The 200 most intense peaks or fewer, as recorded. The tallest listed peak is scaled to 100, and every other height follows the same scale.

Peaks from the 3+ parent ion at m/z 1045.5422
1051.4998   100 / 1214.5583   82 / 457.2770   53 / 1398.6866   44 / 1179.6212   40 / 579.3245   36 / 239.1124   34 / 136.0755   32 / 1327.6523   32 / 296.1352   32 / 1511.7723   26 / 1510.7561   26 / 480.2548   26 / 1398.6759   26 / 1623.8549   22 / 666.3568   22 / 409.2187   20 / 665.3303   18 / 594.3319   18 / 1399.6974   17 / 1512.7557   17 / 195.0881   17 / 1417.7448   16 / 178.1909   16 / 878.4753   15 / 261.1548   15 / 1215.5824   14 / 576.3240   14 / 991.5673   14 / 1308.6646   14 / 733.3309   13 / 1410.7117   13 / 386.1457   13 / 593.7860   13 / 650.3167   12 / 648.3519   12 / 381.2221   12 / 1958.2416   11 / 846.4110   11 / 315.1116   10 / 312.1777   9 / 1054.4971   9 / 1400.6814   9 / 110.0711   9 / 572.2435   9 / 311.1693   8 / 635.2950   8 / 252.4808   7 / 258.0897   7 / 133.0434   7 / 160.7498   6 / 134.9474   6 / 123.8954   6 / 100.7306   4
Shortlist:
1. THGIAVSPC(cam)GAYLAIITTEGMINGLHPVNK: very strong
Modified residues: carbamidomethylation on C9
Formula: C138H224N38O41S2
Theoretical neutral mass: 3133.6053 Da
Precursor error: -0.2 ppm
Bonds covered: 19 of 29
Peak assignments: 110.0711: imm H | 133.0434: imm C(cam) | 136.0755: imm Y | 195.0881: internal-HG | 239.1124: b2 | 258.0897: internal-PC(cam) | 261.1548: y2 | 296.1352: b3 | 311.1693: internal-PVN | 315.1116: internal-PC(cam)G | 381.2221: a4 | 386.1457: internal-PC(cam)GA | 409.2187: b4 | 457.2770: y4 | 480.2548: b5 | 579.3245: b6 | 594.3319: y5 | 648.3519: b7-H2O | 666.3568: b7 | 878.4753: y8 | 991.5673: y9 | 1051.4998: b11 | 1179.6212: y11 | 1214.5583: b12 | 1308.6646: y12 | 1327.6523: b13 | 1398.6866: b14 | 1399.6974: b14 M+1 | 1510.7561: y14 | 1511.7723: y14 M+1 | 1623.8549: y15

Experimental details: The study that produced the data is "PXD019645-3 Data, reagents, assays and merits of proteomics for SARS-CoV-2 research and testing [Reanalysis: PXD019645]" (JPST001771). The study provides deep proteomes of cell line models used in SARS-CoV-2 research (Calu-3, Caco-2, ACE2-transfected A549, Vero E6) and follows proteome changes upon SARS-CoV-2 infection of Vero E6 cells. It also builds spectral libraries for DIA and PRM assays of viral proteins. Conditions of this sample: material: cells. Peptides were generated by digestion with trypsin. The spectra were recorded on Orbitrap Fusion Lumos.